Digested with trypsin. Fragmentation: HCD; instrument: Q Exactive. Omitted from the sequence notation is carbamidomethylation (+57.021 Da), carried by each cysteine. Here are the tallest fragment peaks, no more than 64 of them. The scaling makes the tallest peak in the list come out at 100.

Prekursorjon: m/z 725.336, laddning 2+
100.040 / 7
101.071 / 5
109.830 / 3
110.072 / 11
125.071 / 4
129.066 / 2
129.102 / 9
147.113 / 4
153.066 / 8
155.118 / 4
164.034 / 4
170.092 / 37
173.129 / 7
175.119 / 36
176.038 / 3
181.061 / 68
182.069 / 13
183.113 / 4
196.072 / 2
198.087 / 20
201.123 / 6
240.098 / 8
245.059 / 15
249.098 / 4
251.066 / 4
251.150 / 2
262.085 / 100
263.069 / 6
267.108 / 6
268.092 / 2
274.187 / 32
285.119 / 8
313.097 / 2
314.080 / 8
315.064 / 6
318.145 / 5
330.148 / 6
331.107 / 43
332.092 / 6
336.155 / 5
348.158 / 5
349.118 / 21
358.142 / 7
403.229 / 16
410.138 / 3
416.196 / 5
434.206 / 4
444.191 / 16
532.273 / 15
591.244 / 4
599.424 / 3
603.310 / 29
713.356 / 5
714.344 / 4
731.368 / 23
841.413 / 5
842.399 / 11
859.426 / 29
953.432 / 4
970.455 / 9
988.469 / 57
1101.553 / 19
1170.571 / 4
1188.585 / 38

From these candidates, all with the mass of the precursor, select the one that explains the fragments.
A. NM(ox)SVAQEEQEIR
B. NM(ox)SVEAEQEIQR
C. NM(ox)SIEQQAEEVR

C, NM(ox)SIEQQAEEVR. b and y ion matches: 5 for A, 5 for B and 13 for C.

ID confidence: secure, 99%
Explained peaks: y1 = 175.119; y2 = 274.187; y3 = 403.229; y4 = 532.273; y5 = 603.310; y6 = 731.368; y7 = 859.426; y8 = 988.469; y9 = 1101.553; y10 = 1188.585; b2 = 262.085; b3 = 349.118; b5 = 591.244; y6-H2O = 713.356; y6-NH3 = 714.344; y7-H2O = 841.413; y7-NH3 = 842.399; y8-H2O = 970.455; y10-H2O = 1170.571; b2-CH4SO = 198.087; b2-NH3 = 245.059; b3-CH4SO = 285.119; b3-H2O = 331.107; b3-NH3 = 332.092; b4-H2O = 444.191; int(SI-CO) = 173.129; int(SI-H2O) = 183.113; int(SI) = 201.123; int(M(ox)SI-H2O) = 330.148; int(M(ox)SI) = 348.158; immonium Q = 101.071